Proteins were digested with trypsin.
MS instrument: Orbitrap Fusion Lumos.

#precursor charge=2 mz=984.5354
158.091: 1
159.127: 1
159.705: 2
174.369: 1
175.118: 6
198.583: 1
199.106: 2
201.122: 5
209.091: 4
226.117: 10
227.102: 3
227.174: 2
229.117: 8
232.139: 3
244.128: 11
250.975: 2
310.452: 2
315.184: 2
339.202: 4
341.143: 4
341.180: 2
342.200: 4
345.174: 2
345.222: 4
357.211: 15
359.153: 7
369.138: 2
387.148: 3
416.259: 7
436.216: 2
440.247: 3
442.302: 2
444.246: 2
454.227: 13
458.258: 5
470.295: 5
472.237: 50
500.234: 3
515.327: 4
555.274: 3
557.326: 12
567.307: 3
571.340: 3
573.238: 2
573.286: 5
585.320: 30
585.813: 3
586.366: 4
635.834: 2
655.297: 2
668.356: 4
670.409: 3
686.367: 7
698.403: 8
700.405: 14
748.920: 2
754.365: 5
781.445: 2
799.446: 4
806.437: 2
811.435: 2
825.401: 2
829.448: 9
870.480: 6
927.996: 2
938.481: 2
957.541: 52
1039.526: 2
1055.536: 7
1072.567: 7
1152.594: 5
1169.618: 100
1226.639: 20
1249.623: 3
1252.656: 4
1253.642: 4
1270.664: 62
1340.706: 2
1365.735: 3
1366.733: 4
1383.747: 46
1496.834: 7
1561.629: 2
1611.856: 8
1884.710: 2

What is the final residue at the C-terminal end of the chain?
Arginine, symbol R.

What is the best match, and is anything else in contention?
LDKDIITPDKENAVALGR [confident, 99%]

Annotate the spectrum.
| m/z | ion |
|---|---|
| 158.091 | y1-NH3 |
| 175.118 | y1 |
| 199.106 | int TP |
| 201.122 | a2 |
| 227.174 | int II |
| 229.117 | b2 |
| 232.139 | y2 |
| 244.128 | int DK |
| 339.202 | b3-H2O |
| 341.180 | int PDK |
| 342.200 | int DII |
| 345.222 | y3 |
| 357.211 | b3 |
| 359.153 | int DKD |
| 416.259 | y4 |
| 454.227 | b4-H2O |
| 470.295 | int KDII |
| 472.237 | b4 |
| 515.327 | y5 |
| 557.326 | a5 |
| 567.307 | b5-H2O |
| 585.320 | b5 |
| 586.366 | y6 |
| 635.834 | y12++ |
| 655.297 | int PDKENA |
| 670.409 | a6 |
| 698.403 | b6 |
| 700.405 | y7 |
| 748.920 | y14++ |
| 781.445 | b7-H2O |
| 799.446 | b7 |
| 806.437 | y15++ |
| 811.435 | y8-H2O |
| 829.448 | y8 |
| 870.480 | y16++ |
| 927.996 | y17++ |
| 957.541 | y9 |
| 1055.536 | y10-NH3 |
| 1072.567 | y10 |
| 1152.594 | y11-NH3 |
| 1169.618 | y11 |
| 1252.656 | y12-H2O |
| 1253.642 | y12-NH3 |
| 1270.664 | y12 |
| 1365.735 | y13-H2O |
| 1366.733 | y13-NH3 |
| 1383.747 | y13 |
| 1496.834 | y14 |
| 1611.856 | y15 |

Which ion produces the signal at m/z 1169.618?
That's y11 at m/z 1169.618, in other words the last 11 residues (PDKENAVALGR), charge 1+.

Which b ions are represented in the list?
b2, b3, b4, b5, b6 and b7.

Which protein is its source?
Peptidase family M16 domain protein (Fjoh_2253, A5FHP1), residues 721 to 738.